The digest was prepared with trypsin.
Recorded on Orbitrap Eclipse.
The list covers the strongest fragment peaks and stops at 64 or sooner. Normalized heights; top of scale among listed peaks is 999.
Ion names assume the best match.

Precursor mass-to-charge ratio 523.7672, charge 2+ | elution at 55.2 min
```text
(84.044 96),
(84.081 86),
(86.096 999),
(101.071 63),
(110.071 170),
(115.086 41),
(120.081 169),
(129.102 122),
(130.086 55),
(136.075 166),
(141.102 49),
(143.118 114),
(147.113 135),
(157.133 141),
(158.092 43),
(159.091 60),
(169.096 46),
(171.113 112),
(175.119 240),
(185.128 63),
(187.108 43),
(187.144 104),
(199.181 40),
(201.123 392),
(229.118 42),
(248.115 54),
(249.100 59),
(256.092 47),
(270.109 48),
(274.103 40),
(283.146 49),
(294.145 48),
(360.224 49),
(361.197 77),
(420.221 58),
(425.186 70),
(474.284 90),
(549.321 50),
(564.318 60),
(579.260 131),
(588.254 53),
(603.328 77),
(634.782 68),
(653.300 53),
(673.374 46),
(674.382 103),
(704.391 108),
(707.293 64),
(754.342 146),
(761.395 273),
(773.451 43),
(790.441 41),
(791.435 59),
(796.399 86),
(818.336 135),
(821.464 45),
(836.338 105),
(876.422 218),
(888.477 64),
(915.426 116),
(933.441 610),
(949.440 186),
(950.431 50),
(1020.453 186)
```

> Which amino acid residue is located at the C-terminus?
Arginine, R.

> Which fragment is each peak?
175.119 → y1
361.197 → y2
474.284 → y3
603.328 → y4
761.395 → y6
876.422 → y7
933.441 → y8
171.113 → b2
158.092 → y1-NH3
915.426 → y8-H2O
143.118 → a2
256.092 → internal-DGT-H2O
274.103 → internal-DGT
84.044 → imm(E-H2O)
86.096 → imm(L/I)
159.091 → imm(W)

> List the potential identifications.
LGDGTELWR (secure, 99%)

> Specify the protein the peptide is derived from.
Uncharacterized protein (TGME49_223760, S8EX17), residues 1097 to 1105.

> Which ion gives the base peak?
m/z 86.096 = imm(L/I); the immonium ion of leucine or isoleucine.

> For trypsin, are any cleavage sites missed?
No missed sites.

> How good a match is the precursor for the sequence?
The calculated value is m/z 523.7669, and the resulting error is +0.6 ppm.